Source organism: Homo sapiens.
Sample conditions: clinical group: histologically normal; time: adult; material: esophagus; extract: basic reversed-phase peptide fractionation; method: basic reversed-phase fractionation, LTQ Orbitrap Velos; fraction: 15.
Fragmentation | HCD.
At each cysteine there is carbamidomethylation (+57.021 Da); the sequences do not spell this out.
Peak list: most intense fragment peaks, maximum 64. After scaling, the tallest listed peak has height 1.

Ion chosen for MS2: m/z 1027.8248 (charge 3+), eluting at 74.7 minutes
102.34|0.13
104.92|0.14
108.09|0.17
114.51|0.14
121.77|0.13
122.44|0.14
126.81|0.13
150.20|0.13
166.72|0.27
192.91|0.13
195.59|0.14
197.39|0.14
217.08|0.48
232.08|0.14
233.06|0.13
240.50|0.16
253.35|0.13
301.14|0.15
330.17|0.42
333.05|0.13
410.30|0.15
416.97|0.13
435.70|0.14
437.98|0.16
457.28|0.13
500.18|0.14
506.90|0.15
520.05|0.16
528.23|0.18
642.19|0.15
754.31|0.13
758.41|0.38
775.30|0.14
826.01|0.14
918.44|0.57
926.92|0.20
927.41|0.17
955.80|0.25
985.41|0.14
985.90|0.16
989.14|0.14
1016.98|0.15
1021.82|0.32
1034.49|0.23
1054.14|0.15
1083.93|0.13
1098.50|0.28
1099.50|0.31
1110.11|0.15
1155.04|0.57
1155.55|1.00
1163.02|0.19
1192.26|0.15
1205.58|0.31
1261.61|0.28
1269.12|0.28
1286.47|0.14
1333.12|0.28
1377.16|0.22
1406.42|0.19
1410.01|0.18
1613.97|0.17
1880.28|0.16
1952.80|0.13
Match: SELSEQVLETLHDAMHETLCPGVTDAAK
Conf.: high, 90%
Modified residues: only the fixed ones | Monoisotopic mass: 3080.4431 Da | Backbone bonds with an ion: 9 of 27 | Organism: Homo sapiens | Order taken from the database: S1-E2, E5-V7, E9-L11, H12-H16, E17-L19, P21-K28
Annotated peaks:
ion	m/z
y8	758.41
y9	918.44
y12	1261.61
y17²⁺	926.92
y20²⁺	1098.50
y21²⁺	1155.04
y24²⁺	1333.12
y26³⁺	955.80
b2	217.08
b3	330.17
b5-H2O	528.23
b18-H2O²⁺	1016.98
precursor-H2O³⁺	1021.82
y21²⁺ iso1	1155.55